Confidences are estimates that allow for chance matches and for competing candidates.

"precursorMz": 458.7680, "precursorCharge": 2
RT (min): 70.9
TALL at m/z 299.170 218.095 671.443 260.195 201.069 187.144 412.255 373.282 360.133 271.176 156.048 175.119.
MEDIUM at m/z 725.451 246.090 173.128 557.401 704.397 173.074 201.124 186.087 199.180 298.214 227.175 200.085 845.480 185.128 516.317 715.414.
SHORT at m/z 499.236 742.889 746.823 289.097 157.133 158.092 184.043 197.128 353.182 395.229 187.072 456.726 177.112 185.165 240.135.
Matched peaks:
- 260.195: y2 +LK
- 373.282: y3 +L
- 557.401: y5 +AL
- 671.443: y6 +N
- 246.090: b2 +AC(+71.04)
- 360.133: b3 +N
- 218.095: a2
- 298.214: int. ALL
- 299.170: int. NAL
- 412.255: int. NALL
Best match: AC(+71.04)NALLLK
How sure: 0.75
Observed mass: 915.521 Da

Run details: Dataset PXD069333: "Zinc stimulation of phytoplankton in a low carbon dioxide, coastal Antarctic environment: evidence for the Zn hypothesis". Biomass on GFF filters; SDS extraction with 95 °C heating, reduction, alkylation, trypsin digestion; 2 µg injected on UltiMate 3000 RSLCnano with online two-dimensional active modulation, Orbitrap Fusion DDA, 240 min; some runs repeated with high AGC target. Recorded for this sample: organism: marine phytoplankton community (marine metagenome); material: seawater particulate biomass on GFF filter; setting: coastal Antarctic surface ocean, shipboard incubation. Enzymatic digestion was performed using trypsin. Mass spectrometer used: Orbitrap Fusion.